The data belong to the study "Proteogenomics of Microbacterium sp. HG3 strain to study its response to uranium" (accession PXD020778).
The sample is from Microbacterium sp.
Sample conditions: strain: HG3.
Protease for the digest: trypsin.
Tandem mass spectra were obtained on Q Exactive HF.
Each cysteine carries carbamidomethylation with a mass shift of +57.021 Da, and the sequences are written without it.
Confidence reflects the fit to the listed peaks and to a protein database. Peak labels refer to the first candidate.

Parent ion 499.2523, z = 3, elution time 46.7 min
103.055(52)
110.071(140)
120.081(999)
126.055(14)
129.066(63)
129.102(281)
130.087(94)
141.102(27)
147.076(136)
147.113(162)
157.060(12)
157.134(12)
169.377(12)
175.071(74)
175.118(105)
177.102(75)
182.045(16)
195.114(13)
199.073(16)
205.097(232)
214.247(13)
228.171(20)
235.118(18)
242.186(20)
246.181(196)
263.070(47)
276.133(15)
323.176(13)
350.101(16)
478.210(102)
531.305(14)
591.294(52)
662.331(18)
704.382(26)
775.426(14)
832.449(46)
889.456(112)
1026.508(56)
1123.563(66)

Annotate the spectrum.
imm. H = 110.071, imm. F = 120.081, int(GA) = 129.066, y1 = 175.118, a2 = 177.102, int(PP) = 195.114, b2 = 205.097, int(PH) = 235.118, b3 = 276.133, y4 = 478.210, y5 = 591.294, y6 = 662.331, y7 = 775.426, y8 = 832.449, y9 = 889.456, y10 = 1026.508, y11 = 1123.563

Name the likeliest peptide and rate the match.
- FGAPPHGGIALGMDR (99%)

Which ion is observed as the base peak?
The m/z 120.081 peak is imm. F, meaning the immonium ion of phenylalanine.

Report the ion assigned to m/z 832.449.
m/z 832.449 = y8; the last 8 residues (GIALGMDR), charge 1+.

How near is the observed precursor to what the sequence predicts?
Taking 499.2540 as the calculated m/z, the error equals -3.4 ppm.

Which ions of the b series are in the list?
b2 and b3.